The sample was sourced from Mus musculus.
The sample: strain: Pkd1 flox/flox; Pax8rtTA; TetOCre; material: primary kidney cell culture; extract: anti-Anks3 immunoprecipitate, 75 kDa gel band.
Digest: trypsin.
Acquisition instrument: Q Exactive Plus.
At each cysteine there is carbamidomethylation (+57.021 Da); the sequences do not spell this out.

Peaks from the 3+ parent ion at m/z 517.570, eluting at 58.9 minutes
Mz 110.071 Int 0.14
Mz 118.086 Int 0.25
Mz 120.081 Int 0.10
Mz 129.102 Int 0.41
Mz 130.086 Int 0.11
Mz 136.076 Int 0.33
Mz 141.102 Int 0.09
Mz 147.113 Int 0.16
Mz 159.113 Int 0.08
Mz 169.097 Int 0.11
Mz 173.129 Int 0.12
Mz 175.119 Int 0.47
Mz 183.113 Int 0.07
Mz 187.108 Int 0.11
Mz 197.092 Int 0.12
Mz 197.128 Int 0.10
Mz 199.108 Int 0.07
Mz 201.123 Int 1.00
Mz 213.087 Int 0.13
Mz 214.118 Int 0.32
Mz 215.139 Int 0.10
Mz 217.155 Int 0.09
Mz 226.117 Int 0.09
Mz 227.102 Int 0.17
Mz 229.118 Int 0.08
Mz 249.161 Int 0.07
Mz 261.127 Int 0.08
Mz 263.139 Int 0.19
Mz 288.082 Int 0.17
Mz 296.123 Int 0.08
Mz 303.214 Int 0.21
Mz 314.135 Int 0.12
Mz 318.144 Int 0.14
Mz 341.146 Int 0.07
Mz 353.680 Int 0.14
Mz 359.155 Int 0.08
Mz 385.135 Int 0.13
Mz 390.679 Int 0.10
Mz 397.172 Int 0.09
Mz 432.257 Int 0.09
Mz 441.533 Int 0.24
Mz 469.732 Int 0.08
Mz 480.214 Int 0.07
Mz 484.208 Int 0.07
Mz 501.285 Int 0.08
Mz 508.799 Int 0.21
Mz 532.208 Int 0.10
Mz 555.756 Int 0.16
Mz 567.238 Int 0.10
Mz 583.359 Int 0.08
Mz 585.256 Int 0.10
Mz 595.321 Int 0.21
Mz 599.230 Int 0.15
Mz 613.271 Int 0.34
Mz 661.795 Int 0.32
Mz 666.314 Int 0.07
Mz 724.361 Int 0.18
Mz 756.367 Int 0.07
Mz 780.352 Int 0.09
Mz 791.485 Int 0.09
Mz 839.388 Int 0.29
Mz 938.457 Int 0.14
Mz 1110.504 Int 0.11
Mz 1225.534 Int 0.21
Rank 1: DLPN[Deamidated]GDVDEYEKR
ID confidence: almost certain
Modifications: deamidation on N4; Molecular formula: C65H99N17O27; Share of listed intensity explained: 51%; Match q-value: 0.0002; Protein match: ATP-dependent RNA helicase DDX50 (Ddx50, Q99MJ9); Residues: 94-106; Species: Mus musculus; Neutral mass: 1549.688 Da
Annotated peaks:
  136.076 imm(Y)
  175.119 y1
  201.123 a2
  213.087 int. PN[Deamidated]
  229.118 b2
  288.082 int. N[Deamidated]GD
  303.214 y2
  353.680 y5-H2O++
  385.135 int. PN[Deamidated]GD
  432.257 y3
  441.533 y11+++
  469.732 y7++
  555.756 y9++
  595.321 y4
  599.230 int. PN[Deamidated]GDVD
  613.271 y10++
  661.795 y11++
  724.361 y5
  839.388 y6
  938.457 y7
  1110.504 y9
  1225.534 y10